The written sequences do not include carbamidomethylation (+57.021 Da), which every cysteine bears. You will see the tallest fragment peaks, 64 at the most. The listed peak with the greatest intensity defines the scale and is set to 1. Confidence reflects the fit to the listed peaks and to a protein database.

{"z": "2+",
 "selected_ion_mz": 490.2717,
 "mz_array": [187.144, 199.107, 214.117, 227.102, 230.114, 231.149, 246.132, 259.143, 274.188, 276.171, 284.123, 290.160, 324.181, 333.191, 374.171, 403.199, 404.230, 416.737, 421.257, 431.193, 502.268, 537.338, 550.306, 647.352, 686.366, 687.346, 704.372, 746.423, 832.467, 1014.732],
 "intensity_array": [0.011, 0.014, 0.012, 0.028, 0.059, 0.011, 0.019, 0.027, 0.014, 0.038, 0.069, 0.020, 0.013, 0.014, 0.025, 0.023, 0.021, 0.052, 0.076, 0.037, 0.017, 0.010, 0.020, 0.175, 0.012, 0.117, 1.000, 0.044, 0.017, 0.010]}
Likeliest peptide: FKGPEFVR (99%)
Mods: none
Formula: C47H70N12O11
Calculated monoisotopic mass: 978.5287 Da
Error: +0.1 ppm
Matched intensity: 87%
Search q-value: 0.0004
Protein: Serrate RNA effector molecule homolog (SRRT, Q9BXP5)
Protein positions: 722-729
Species: Homo sapiens
Order taken from the database: P4-E5, V7-R8
Peaks accounted for: 274.188 [y2 +VR], 421.257 [y3 +F], 647.352 [y5 +PE], 324.181 [y5^2], 704.372 [y6 +G], 832.467 [y7 +K], 416.737 [y7^2], 276.171 [b2 +FK], 333.191 [b3 +G], 404.230 [y3-NH3], 686.366 [y6-H2O], 687.346 [y6-NH3], 259.143 [b2-NH3], 199.107 [int(PE-CO)], 227.102 [int(PE)], 284.123 [int(GPE)], 374.171 [int(PEF)], 431.193 [int(GPEF)]

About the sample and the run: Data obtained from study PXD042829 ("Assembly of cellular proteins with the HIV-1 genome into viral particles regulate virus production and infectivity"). The sample under study is from Homo sapiens. Conditions of this sample: strain: SupT1; material: Flag immunoprecipitate from cell lysate. Digestion enzyme: trypsin. Which instrument? Q Exactive. These are deconvoluted peaks, so an ion of higher charge, the precursor included, can appear at its 1+ m/z.